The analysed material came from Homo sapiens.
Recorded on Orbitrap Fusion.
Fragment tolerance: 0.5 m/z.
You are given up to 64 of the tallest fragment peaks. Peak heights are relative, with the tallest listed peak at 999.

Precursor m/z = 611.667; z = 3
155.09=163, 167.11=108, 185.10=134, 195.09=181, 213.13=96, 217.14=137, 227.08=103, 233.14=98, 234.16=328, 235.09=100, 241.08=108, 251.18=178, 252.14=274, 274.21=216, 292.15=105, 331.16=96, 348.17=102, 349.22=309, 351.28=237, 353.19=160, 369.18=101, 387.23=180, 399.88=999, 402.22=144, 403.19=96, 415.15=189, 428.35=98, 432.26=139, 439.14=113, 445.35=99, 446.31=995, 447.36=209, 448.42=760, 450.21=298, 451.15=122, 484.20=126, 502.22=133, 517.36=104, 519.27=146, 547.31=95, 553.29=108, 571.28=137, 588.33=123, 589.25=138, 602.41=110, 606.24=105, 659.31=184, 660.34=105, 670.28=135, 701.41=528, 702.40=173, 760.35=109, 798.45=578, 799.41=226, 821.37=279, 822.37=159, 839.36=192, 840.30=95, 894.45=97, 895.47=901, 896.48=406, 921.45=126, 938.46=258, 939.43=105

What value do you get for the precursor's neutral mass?
Subtract 1.00728 from the m/z and multiply the result by 3: 1831.979 Da.

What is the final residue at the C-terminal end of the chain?
K (lysine).

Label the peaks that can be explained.
155.09 y1, 233.14 b2-H2O, 234.16 y2-H2O or b2-NH3, 251.18 b2, 252.14 y2, 331.16 b3-NH3 or y3-H2O, 348.17 b3, 349.22 y3, 387.23 b4-H2O, 399.88 y8++, 446.31 y4, 447.36 y4 M+1, 448.42 y9++, 502.22 b5, 517.36 y5, 659.31 b13++, 701.41 y7, 702.40 y7 M+1, 798.45 y8, 799.41 y8 M+1, 821.37 b8-H2O, 839.36 b8, 840.30 b8 M+1, 895.47 y9, 896.48 y9 M+1, 938.46 b9, 939.43 b9 M+1

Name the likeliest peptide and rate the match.
NK[+8.0142]PGPYSSVPPPSAPPPK[+8.0142]
Probability correct: 99%

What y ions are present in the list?
y1, y2, y3, y4, y5, y7, y8 and y9.

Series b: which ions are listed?
b2, b3, b5, b8, b9 and b13.